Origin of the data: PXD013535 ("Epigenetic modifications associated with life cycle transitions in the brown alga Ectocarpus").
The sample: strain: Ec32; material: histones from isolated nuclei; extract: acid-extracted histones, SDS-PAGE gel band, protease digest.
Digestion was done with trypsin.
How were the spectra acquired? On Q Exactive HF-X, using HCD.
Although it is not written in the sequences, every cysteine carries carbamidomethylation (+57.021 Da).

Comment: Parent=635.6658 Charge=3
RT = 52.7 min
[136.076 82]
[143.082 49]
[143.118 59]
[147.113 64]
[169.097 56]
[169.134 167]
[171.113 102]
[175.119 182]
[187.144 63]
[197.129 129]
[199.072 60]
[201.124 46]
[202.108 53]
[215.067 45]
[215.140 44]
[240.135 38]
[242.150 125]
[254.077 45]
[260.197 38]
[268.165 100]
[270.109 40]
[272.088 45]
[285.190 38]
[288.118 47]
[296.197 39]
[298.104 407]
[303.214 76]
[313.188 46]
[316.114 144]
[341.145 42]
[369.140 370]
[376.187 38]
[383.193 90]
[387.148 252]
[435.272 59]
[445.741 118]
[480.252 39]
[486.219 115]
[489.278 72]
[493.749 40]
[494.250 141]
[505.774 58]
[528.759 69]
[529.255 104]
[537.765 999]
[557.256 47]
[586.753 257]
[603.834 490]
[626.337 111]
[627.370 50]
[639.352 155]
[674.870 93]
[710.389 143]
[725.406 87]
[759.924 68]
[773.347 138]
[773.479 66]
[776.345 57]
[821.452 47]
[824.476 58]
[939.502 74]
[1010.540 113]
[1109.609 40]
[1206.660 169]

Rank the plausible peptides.
- [Acetyl]-GDTAVAAAPVADVVHGEKR (prob. 99%)

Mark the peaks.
{"175.119": "y1", "303.214": "y2", "489.278": "y4", "626.337": "y5", "725.406": "y6", "824.476": "y7", "939.502": "y8", "1010.540": "y9", "505.774": "y9(2+)", "1109.609": "y10", "1206.660": "y11", "603.834": "y11(2+)", "639.352": "y12(2+)", "674.870": "y13(2+)", "710.389": "y14(2+)", "759.924": "y15(2+)", "215.067": "b2", "316.114": "b3", "387.148": "b4", "486.219": "b5", "557.256": "b6", "298.104": "b3-18", "369.140": "b4-18", "288.118": "a3", "143.082": "int(AA)", "143.118": "int(AV-28)", "169.097": "int(AP)", "169.134": "int(PV-28)", "171.113": "int(AV)", "197.129": "int(PV)", "240.135": "int(AAP)", "242.150": "int(AVA)", "268.165": "int(APV)", "313.188": "int(AVAA)", "383.193": "int(PVAD)"}

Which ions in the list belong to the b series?
b2, b3, b4, b5 and b6.

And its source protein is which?
Uncharacterized protein (Esi_0067_0079, D7G5T2), residues 2 to 20.

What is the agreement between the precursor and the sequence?
The mass error is +0.2 ppm, as the calculated m/z is 635.6657.